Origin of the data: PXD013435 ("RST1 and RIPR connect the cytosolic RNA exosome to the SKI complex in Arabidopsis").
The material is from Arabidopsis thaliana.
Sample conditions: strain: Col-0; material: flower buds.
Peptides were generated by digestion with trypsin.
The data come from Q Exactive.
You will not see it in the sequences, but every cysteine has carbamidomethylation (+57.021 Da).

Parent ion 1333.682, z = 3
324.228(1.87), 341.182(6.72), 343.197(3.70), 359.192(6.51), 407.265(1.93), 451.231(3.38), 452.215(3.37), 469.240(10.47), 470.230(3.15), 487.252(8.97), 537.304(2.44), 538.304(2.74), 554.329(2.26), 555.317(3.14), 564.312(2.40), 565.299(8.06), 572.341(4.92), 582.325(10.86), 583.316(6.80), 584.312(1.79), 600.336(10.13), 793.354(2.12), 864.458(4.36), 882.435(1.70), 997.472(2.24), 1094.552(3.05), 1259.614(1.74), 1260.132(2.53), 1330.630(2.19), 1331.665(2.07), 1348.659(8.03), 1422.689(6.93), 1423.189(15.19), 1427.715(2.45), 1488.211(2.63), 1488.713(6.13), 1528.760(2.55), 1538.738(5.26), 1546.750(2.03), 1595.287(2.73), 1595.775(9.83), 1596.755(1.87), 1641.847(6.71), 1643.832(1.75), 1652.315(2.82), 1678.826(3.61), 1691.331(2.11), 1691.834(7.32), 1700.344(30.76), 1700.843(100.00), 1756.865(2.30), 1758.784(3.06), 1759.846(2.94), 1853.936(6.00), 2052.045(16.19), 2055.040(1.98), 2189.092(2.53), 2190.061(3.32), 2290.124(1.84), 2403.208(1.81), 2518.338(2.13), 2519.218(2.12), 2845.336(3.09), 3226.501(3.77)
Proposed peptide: GSITQIPILTMPNDDITHPTPDLTGYITEGQIYIDR (0.90)
Explained intensity: 77%; Backbone bonds with an ion: 19 of 35; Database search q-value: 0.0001; Precursor neutral mass: 3998.024 Da; Order not shown by the fragments: G1-T4, P7-I8, P12-D14, P19-T20, G25-I27, T28-E29, G30-R36
What each peak is: 864.458 y7+; 1094.552 y9+; 1427.715 y12+; 1528.760 y13+; 1641.847 y14+; 1756.865 y15+; 1853.936 y16+; 2052.045 y18+; 2189.092 y19+; 2290.124 y20+; 2403.208 y21+; 1259.614 y22++; 1422.689 y25++; 1488.211 y26++; 1538.738 y27++; 1595.287 y28++; 1700.344 y30++; 359.192 b4+; 487.252 b5+; 600.336 b6+; 1691.331 y30-H2O++; 341.182 b4-H2O+; 469.240 b5-H2O+; 470.230 b5-NH3+; 582.325 b6-H2O+; 583.316 b6-NH3+; 1652.315 b31-NH3++; 572.341 a6+; 324.228 int IPI; 343.197 int ITQ; 1423.189 y25++ isotope; 1488.713 y26++ isotope; 1691.834 y30-H2O++ isotope; 1700.843 y30++ isotope